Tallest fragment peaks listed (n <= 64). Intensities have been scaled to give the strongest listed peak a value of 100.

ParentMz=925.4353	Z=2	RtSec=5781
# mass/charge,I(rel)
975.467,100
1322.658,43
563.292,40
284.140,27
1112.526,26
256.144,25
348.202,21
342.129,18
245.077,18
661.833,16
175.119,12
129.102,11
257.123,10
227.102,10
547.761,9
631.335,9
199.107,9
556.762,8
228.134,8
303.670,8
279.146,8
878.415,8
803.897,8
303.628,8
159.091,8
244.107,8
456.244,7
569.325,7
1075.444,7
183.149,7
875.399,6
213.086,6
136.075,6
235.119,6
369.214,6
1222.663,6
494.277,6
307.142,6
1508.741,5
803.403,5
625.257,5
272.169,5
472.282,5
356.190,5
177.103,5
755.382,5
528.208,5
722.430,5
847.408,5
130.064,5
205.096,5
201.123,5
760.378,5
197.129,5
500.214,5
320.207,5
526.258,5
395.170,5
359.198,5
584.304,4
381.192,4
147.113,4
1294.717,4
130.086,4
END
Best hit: DEPWPIHPWEPGSFR
Chance of being right: 0.99
Modifications: none | Calculated mass: 1848.8584 Da | Precursor error: -1.3 ppm | Matched intensity: 70% | Bonds covered: 9 of 14 | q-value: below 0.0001 | Protein's organism: Homo sapiens | Observed mass: 1848.856 Da | Order not fixed by the main ion series: D1-E2, W9-E10, P11-F14
What each peak is:
Imm-W: 159.091
y1: 175.119
internal-EP-CO: 199.107
internal-EP: 227.102
internal-HP: 235.119
b2: 245.077
internal-PW-CO: 256.144
internal-PW: 284.140
b3: 342.129
internal-PIH: 348.202
internal-PWP: 381.192
internal-PWPI: 494.277
a4: 500.214
b4: 528.208
y9-H2O²⁺: 547.761
y9²⁺: 556.762
y5: 563.292
b5: 625.257
internal-PWPIH: 631.335
y11²⁺: 661.833
internal-PIHPWE: 760.378
y13²⁺: 803.403
y13²⁺ isotope: 803.897
a7: 847.408
b7: 875.399
y7: 878.415
y8: 975.467
y9: 1112.526
y11: 1322.658
y12: 1508.741

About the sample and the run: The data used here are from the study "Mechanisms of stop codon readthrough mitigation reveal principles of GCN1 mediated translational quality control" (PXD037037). Species listed for the study: Caenorhabditis elegans and Homo sapiens. The protein sample was treated with trypsin for digestion. Fragmentation was carried out by HCD, with Q Exactive HF as the instrument.